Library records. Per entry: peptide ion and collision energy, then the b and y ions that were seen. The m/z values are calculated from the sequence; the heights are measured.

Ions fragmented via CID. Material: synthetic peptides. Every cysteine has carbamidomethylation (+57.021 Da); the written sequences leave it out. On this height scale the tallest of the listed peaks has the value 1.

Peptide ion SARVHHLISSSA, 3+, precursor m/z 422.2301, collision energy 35
159.076 0.022 [b2]
177.087 0.089 [y2]
264.119 0.012 [y3]
276.156 0.001 [b5^2+]
315.178 0.007 [b3]
344.686 0.014 [b6^2+]
351.151 0.026 [y4]
357.693 0.018 [y7^2+]
401.228 0.030 [b7^2+]
457.770 0.154 [b8^2+]
464.235 0.001 [y5]
475.756 0.003 [y9^2+]
501.286 0.069 [b9^2+]
544.802 0.327 [b10^2+]
551.305 0.010 [b5]
577.319 0.004 [y6]
588.318 1.000 [b11^2+]
688.364 0.003 [b6]
714.378 0.001 [y7]
801.448 0.001 [b7]
914.532 0.001 [b8]

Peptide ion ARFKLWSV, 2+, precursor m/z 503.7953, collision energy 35
205.118 0.282 [y2]
228.146 0.159 [b2]
252.158 0.004 [b4^2+]
308.700 0.019 [b5^2+]
375.214 0.092 [b3]
390.226 0.012 [y6^2+]
391.198 0.173 [y3]
401.740 1.000 [b6^2+]
445.256 0.833 [b7^2+]
468.277 0.067 [y7^2+]
503.309 0.001 [b4]
616.393 0.644 [b5]
632.377 0.033 [y5]
779.445 0.107 [y6]
802.472 0.652 [b6]
889.504 0.028 [b7]
935.546 0.001 [y7]

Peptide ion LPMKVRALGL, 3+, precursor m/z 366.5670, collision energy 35
132.102 0.054 [y1]
189.123 0.013 [y2]
211.144 0.023 [b2]
265.176 0.003 [y5^2+]
285.178 0.003 [b5^2+]
302.207 0.011 [y3]
314.711 0.009 [y6^2+]
342.185 0.004 [b3]
373.245 0.003 [y4]
378.758 0.022 [y7^2+]
398.747 0.016 [b7^2+]
444.278 0.101 [y8^2+]
455.289 0.050 [b8^2+]
470.280 0.008 [b4]
483.799 0.271 [b9^2+]
492.805 1.000 [y9^2+]
529.346 0.003 [y5]
628.414 0.006 [y6]
756.509 0.007 [y7]
796.486 0.001 [b7]

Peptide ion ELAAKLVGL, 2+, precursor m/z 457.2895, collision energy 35
132.102 0.046 [y1]
189.123 1.000 [y2]
243.134 0.104 [b2]
288.192 0.218 [y3]
300.708 0.001 [y6^2+]
314.171 0.032 [b3]
336.226 0.297 [y7^2+]
363.231 0.002 [b7^2+]
385.208 0.014 [b4]
391.742 0.011 [b8^2+]
392.768 0.013 [y8^2+]
401.276 0.155 [y4]
513.303 0.008 [b5]
529.371 0.685 [y5]
600.408 0.216 [y6]
626.387 0.018 [b6]
671.445 0.333 [y7]
725.456 0.097 [b7]
782.477 0.021 [b8]
784.529 0.002 [y8]

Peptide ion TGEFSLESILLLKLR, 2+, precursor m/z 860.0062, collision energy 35
288.119 0.198 [b3]
288.203 0.198 [y2]
416.298 0.330 [y3]
435.187 0.091 [b4]
478.337 0.016 [y8^2+]
522.219 0.052 [b5]
529.382 0.572 [y4]
542.858 0.016 [y9^2+]
599.400 0.141 [y10^2+]
635.304 0.056 [b6]
642.466 0.683 [y5]
716.408 0.625 [b13^2+]
716.450 0.625 [y12^2+]
755.550 0.815 [y6]
764.346 0.114 [b7]
772.950 0.046 [b14^2+]
780.972 0.232 [y13^2+]
809.482 0.116 [y14^2+]
851.378 0.652 [b8]
868.634 0.304 [y7]
955.666 1.000 [y8]
964.462 0.080 [b9]
1077.546 0.122 [b10]
1084.709 0.925 [y9]
1190.630 0.104 [b11]
1197.793 0.432 [y10]
1284.825 0.407 [y11]
1303.714 0.066 [b12]
1431.809 0.134 [b13]
1431.893 0.134 [y12]
1544.893 0.071 [b14]
1560.936 0.007 [y13]

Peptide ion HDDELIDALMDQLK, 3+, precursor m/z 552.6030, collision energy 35
249.085 0.007 [b4^2+]
252.145 0.005 [y4^2+]
253.093 0.003 [b2]
260.197 0.035 [y2]
305.627 0.008 [b5^2+]
317.665 0.028 [y5^2+]
362.169 0.169 [b6^2+]
368.120 0.006 [b3]
374.207 0.093 [y6^2+]
388.255 0.049 [y3]
409.726 0.050 [y7^2+]
419.682 0.188 [b7^2+]
455.201 0.464 [b8^2+]
467.239 0.192 [y8^2+]
497.163 0.039 [b4]
503.282 0.615 [y4]
511.743 0.998 [b9^2+]
523.781 0.053 [y9^2+]
577.263 0.249 [b10^2+]
580.323 0.017 [y10^2+]
610.247 0.290 [b5]
634.323 1.000 [y5]
644.844 0.019 [y11^2+]
698.806 0.089 [b12^2+]
723.331 0.204 [b6]
747.407 0.379 [y6]
755.348 0.541 [b13^2+]
759.871 0.007 [y13^2+]
818.444 0.069 [y7]
838.358 0.164 [b7]
909.395 0.394 [b8]
933.471 0.148 [y8]
1022.479 0.101 [b9]
1046.555 0.003 [y9]
1153.519 0.003 [b10]
1268.546 0.001 [b11]
1396.605 0.005 [b12]

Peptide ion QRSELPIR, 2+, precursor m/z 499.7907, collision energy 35
175.119 0.766 [y1]
251.124 0.094 [b4^2+]
285.167 0.258 [b2]
288.203 0.052 [y2]
307.666 0.016 [b5^2+]
314.195 0.032 [y5^2+]
356.193 0.209 [b6^2+]
372.199 0.097 [b3]
385.256 0.668 [y3]
412.735 0.017 [b7^2+]
435.761 0.233 [y7^2+]
498.340 0.003 [y4]
501.242 0.009 [b4]
614.326 0.666 [b5]
627.382 0.155 [y5]
711.378 0.028 [b6]
714.414 0.719 [y6]
824.462 1.000 [b7]
870.516 0.090 [y7]

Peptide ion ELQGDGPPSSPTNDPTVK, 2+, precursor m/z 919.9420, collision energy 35
347.229 0.013 [y3]
371.193 0.024 [b3]
428.214 0.015 [b4]
444.282 0.358 [y4]
523.262 0.005 [y10^2+]
543.241 0.091 [b5]
559.309 0.091 [y5]
571.788 0.010 [y11^2+]
600.262 0.066 [b6]
620.314 0.267 [y12^2+]
648.825 0.123 [y13^2+]
673.352 0.070 [y6]
697.315 0.032 [b7]
706.339 0.017 [y14^2+]
734.849 0.160 [y15^2+]
774.399 0.035 [y7]
794.368 0.023 [b8]
798.879 0.382 [y16^2+]
855.421 0.069 [y17^2+]
871.452 1.000 [y8]
881.400 0.108 [b9]
958.484 0.483 [y9]
968.432 0.176 [b10]
1045.516 0.096 [y10]
1065.485 0.006 [b11]
1142.569 0.222 [y11]
1166.532 0.021 [b12]
1239.622 0.646 [y12]
1280.575 0.061 [b13]
1296.643 0.628 [y13]
1395.602 0.197 [b14]
1411.670 0.090 [y14]
1468.691 0.187 [y15]
1593.703 0.008 [b16]
1596.750 0.004 [y16]
1692.771 0.051 [b17]

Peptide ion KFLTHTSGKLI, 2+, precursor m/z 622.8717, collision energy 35
245.186 0.060 [y2]
259.171 0.055 [y5^2+]
276.171 0.020 [b2]
314.184 0.010 [b5^2+]
364.708 0.009 [b6^2+]
373.281 0.029 [y3]
378.224 0.043 [y7^2+]
389.255 0.036 [b3]
408.224 0.008 [b7^2+]
428.748 0.015 [y8^2+]
430.302 0.038 [y4]
436.735 0.225 [b8^2+]
485.290 0.133 [y9^2+]
490.302 0.173 [b4]
500.782 0.196 [b9^2+]
517.334 0.089 [y5]
557.324 1.000 [b10^2+]
558.824 0.334 [y10^2+]
618.382 0.003 [y6]
627.361 0.029 [b5]
728.409 0.119 [b6]
755.441 0.053 [y7]
815.441 0.052 [b7]
856.489 0.055 [y8]
872.462 0.068 [b8]
969.573 0.075 [y9]
1000.557 0.076 [b9]
1113.641 0.022 [b10]
1116.641 0.057 [y10]